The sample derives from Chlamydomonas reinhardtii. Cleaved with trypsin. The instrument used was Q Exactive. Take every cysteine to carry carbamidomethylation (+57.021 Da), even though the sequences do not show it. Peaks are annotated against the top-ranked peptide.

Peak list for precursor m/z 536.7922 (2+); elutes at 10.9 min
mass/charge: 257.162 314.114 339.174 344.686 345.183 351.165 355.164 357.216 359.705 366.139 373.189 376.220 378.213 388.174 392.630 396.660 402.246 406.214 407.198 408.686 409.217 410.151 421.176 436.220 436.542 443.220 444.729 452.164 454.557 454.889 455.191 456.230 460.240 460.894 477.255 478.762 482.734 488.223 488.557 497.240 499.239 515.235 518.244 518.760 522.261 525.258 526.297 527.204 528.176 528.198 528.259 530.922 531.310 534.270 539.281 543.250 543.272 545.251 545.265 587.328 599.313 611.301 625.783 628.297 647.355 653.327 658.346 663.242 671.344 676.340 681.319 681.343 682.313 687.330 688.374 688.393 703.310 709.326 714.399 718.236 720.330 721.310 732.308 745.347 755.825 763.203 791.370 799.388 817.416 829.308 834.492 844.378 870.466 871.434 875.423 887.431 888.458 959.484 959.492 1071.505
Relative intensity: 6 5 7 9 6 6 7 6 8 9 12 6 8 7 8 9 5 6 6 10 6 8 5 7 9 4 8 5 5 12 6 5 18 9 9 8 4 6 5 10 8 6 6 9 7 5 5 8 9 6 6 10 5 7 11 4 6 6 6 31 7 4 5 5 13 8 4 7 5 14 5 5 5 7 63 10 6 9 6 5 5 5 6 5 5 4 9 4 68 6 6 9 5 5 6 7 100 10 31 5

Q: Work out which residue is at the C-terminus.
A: R, that is, arginine.

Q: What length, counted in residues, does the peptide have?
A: Residue count: 10.

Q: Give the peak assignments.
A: y6++ = 344.686, y3 = 402.246, y7++ = 409.217, y8-NH3++ = 436.220, y8++ = 444.729, b6-H2O = 525.258, b6 = 543.272, y5 = 587.328, b7-H2O = 653.327, b7 = 671.344, y6 = 688.374, y7 = 817.416, y8-NH3 = 871.434, y8 = 888.458, y9 = 959.492

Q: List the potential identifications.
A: LAAETGQVQR
ID confidence: 99%